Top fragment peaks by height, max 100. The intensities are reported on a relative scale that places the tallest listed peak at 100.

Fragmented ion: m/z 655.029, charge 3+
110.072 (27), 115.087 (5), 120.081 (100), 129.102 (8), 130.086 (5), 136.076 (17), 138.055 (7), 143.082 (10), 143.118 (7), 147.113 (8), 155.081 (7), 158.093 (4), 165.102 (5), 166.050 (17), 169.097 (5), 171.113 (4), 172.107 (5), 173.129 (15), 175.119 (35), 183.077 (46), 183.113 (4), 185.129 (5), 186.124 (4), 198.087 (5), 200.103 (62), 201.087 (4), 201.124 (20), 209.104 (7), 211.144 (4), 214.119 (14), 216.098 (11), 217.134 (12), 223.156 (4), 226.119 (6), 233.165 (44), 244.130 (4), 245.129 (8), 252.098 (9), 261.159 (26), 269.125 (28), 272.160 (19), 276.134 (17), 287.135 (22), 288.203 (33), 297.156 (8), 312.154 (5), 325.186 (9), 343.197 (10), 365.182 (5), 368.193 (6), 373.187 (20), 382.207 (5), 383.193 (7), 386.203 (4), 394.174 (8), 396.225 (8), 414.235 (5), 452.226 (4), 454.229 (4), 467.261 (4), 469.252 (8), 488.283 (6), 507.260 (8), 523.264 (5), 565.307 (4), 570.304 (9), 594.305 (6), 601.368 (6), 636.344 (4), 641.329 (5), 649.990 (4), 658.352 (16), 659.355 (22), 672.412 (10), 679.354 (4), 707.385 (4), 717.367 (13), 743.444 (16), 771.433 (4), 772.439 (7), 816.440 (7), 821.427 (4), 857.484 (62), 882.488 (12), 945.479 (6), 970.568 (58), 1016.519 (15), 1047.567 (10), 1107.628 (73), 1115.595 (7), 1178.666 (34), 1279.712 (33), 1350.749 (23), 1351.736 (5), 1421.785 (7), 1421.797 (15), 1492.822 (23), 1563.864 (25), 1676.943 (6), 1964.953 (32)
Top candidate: AQSLAAAATAHLNAALAELR - secure, 99%
Mods: none; Monoisotopic mass: 1962.0647 Da; Intensity explained: 56%; Cleavages seen: 16 of 19; Protein: Reticulon-like protein (LOC126912679, A0A9R0EAX2); Residues: 311-330; Taxon: Spodoptera frugiperda; Observed mass: 1962.065 Da
Peaks accounted for: {"imm. H": 110.072, "internal AA-CO": 115.087, "internal AA": 143.082, "y1-NH3": 158.093, "a2": 172.107, "internal SL-CO": 173.129, "y1": 175.119, "b2-NH3": 183.077, "internal SL-H2O": 183.113, "internal LA": 185.129, "internal QS-H2O": 198.087, "b2": 200.103, "internal AE": 201.087, "internal SL": 201.124, "internal AH": 209.104, "internal AAA": 214.119, "internal QS": 216.098, "internal AAT-H2O": 226.119, "internal AAT": 244.130, "b3-H2O": 269.125, "internal SLA": 272.160, "b3": 287.135, "y2": 288.203, "internal SLAA": 343.197, "b4-H2O": 382.207, "b4-NH3": 383.193, "b5-NH3": 454.229, "y4": 488.283, "y5": 601.368, "y7": 743.444, "y8": 857.484, "y18++": 882.488, "y9": 970.568, "y10": 1107.628, "y11": 1178.666, "y12": 1279.712, "y13": 1350.749, "y14": 1421.785, "y15": 1492.822, "y16": 1563.864, "y17": 1676.943}

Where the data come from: Organisms in this study: Spodoptera frugiperda and Trichoplusia ni. The sample: strain: Sf21; material: cells; extract: tryptic peptides, high pH reversed-phase prefractionated; method: MaxQuant Andromeda peak list, HCD FTMS. Digestion: trypsin. Peaks come from MaxQuant's processed lists, in which most multiply charged fragments are given as 1+.